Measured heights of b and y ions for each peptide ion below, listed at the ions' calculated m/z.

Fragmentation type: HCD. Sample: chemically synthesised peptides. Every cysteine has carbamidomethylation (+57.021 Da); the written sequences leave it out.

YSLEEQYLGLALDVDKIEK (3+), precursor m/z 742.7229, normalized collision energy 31
147.113	513	y1
251.103	541	b2
276.155	305	y2
517.334	250	y4
600.845	210	y11²⁺
632.361	157	y5
731.430	221	y6
738.919	223	y13²⁺
846.457	610	y7
867.470	432	y15²⁺
931.991	452	y16²⁺
959.541	530	y8
988.533	262	y17²⁺
1030.578	746	y9
1032.049	504	y18²⁺
1143.662	232	y10
1200.683	999	y11
1313.767	285	y12

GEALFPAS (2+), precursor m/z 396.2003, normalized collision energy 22
187.071	999	b2
258.108	446	b3
274.140	759	y3
371.193	83	b4
421.208	196	y4
518.261	139	b5
605.329	114	y6

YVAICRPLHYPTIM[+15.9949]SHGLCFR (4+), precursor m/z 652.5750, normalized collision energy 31
175.119	126	y1
263.139	492	b2
322.187	46	y2
334.176	215	b3
395.195	114	y6²⁺
438.711	56	y7²⁺
445.550	48	y11³⁺
447.260	27	b4
482.218	57	y3
512.229	59	y8²⁺
555.797	217	b9²⁺
568.771	135	y9²⁺
595.302	65	y4
619.294	92	y10²⁺
637.329	99	b10²⁺
652.324	999	y5
667.670	28	y16³⁺
667.821	794	y11²⁺
721.013	151	y17³⁺
736.379	29	b12²⁺
749.352	217	y12²⁺
758.708	164	y18³⁺
763.392	30	b6
782.387	993	y19³⁺
789.382	198	y6
792.921	53	b13²⁺
815.410	144	y20³⁺
817.882	33	y13²⁺
866.439	44	b14²⁺
874.424	26	y14²⁺
876.414	293	y7
922.950	20	y15²⁺
973.529	122	b8
1023.450	134	y8
1081.016	18	y17²⁺
1110.588	110	b9
1136.534	37	y9
1137.558	37	y18²⁺
1237.582	39	y10
1273.651	29	b10
1334.634	147	y11

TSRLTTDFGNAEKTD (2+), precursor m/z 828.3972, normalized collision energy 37
134.045	18	y1
189.087	36	b2
235.092	101	y2
345.188	200	b3
363.187	356	y3
388.201	43	b7²⁺
458.272	51	b4
461.735	19	b8²⁺
490.246	38	b9²⁺
492.230	56	y4
547.267	57	b10²⁺
559.320	87	b5
563.267	27	y5
582.786	150	b11²⁺
647.307	17	b12²⁺
660.367	56	b6
734.332	26	y7
734.357	26	y13²⁺
761.878	104	b14²⁺
775.394	999	b7
881.400	19	y8
922.463	141	b8
979.484	325	b9
1093.527	383	b10
1164.564	197	b11
1293.607	456	b12
1311.606	33	y12
1421.702	38	b13

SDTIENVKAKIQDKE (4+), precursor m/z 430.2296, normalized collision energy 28
148.060	75	y1
203.066	286	b2
276.155	70	y2
304.114	34	b3
316.666	22	y5²⁺
353.545	5	y9³⁺
380.714	10	y6²⁺
391.182	42	y3
391.559	38	y10³⁺
416.232	56	y7²⁺
434.574	182	y11³⁺
472.268	317	y12³⁺
480.280	114	y8²⁺
481.588	10	b13³⁺
505.951	386	y13³⁺
519.241	37	y4
524.286	32	b14³⁺
529.814	59	y9²⁺
544.293	111	y14³⁺
586.835	235	y10²⁺
632.325	98	y5
651.357	999	y11²⁺
707.899	213	y12²⁺
760.420	31	y6
831.457	52	y7
959.552	40	y8

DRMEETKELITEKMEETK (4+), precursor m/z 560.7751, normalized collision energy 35
147.113	999	y1
248.160	533	y2
272.135	60	b2
377.203	78	y3
383.194	139	y6²⁺
403.176	32	b3
447.715	42	y7²⁺
493.597	46	y12³⁺
498.239	116	y8²⁺
506.246	148	y4
510.227	287	b8²⁺
527.280	151	y13³⁺
535.271	31	b13³⁺
554.781	100	y9²⁺
566.769	332	b9²⁺
570.294	33	y14³⁺
611.323	93	y10²⁺
623.311	100	b10²⁺
637.286	308	y5
661.261	325	b5
664.980	58	b16³⁺
675.845	136	y11²⁺
738.356	50	b12²⁺
739.892	119	y12²⁺
762.309	218	b6
765.381	120	y6
790.416	104	y13²⁺
890.404	88	b7
894.424	61	y7
995.471	72	y8

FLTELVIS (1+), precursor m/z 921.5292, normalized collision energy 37
219.134	36	y2
261.160	999	b2
362.207	454	b3
491.250	528	b4
604.334	125	b5
703.403	18	b6

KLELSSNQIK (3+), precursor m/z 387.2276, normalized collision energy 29
147.113	789	y1
242.186	209	b2
260.197	367	y2
295.169	43	y5²⁺
371.229	999	b3
388.255	129	y3
484.313	568	b4
502.298	422	y4
589.330	924	y5
676.362	274	y6

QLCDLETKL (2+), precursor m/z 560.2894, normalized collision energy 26
132.102	432	y1
242.150	542	b2
260.197	257	y2
361.245	332	y3
439.718	305	y7²⁺
490.287	393	y4
494.742	267	b8²⁺
718.398	445	y6
878.429	999	y7

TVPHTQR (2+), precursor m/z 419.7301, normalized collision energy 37
175.119	265	y1
201.123	99	b2
271.146	668	y4²⁺
303.178	115	y2
319.672	296	y5²⁺
404.225	721	y3
541.284	552	y4
638.337	999	y5

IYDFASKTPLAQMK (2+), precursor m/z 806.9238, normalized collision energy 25
147.113	252	y1
277.155	374	b2
392.182	302	b3
611.337	999	y11²⁺
668.850	653	y12²⁺
687.386	823	y6
750.382	818	y13²⁺
916.528	411	y8
926.462	513	b8
1003.560	977	y9
1074.598	685	y10
1336.693	340	y12

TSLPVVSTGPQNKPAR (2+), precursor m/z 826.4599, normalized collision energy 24
175.119	24	y1
189.087	9	b2
343.209	80	y3
399.224	11	b4
471.304	12	y4
498.292	33	b5
528.283	12	y10²⁺
577.817	59	y11²⁺
597.361	49	b6
675.878	999	y13²⁺
732.420	124	y14²⁺
810.458	67	y7
867.480	138	y8
968.527	100	y9
1055.559	258	y10
1154.628	89	y11
1253.696	27	y12
1309.711	22	b13
1350.749	107	y13